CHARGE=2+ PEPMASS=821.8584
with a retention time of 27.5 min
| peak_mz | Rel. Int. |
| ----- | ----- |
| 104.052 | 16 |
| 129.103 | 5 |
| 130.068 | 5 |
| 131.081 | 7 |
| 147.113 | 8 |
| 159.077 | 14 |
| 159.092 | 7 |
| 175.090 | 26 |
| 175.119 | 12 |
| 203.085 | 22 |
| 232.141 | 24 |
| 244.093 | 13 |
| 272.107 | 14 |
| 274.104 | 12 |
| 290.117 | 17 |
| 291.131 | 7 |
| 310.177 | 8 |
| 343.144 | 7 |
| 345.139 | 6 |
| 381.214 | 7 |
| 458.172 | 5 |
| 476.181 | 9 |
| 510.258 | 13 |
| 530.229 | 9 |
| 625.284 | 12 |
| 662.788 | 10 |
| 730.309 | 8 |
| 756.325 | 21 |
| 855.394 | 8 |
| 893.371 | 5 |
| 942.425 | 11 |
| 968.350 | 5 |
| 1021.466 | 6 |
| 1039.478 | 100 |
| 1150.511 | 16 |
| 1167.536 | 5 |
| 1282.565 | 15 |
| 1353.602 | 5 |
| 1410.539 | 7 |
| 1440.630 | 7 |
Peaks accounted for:
  104.05 immonium M
  129.10 y1-H2O
  131.08 AS-CO internal
  147.11 y1
  159.08 AS internal
  175.09 a2
  203.09 b2
  244.09 DQ internal
  272.11 b3-H2O
  274.10 SAD internal
  290.12 b3
  310.18 y2
  343.14 b4-H2O
  345.14 ASAD internal
  381.21 y3
  458.17 b5-H2O
  476.18 b5
  510.26 y4
  530.23 PSVMD internal
  625.28 y5
  756.33 y6
  855.39 y7
  942.43 y8
  1021.47 y9-H2O
  1039.48 y9
  1150.51 y10-NH3
  1167.54 y10
  1282.57 y11
  1353.60 y12
  1440.63 y13
Rank 1: MASADQPSVMDEAYK
Conf.: almost certain
Other contenders: none in contention
Intensity explained: 82%; Cleavages seen: 13 of 14; Observed mass: 1641.702 Da; Order taken from the database: M1-A2

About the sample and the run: The digesting enzyme was trypsin. Ions fragmented via HCD.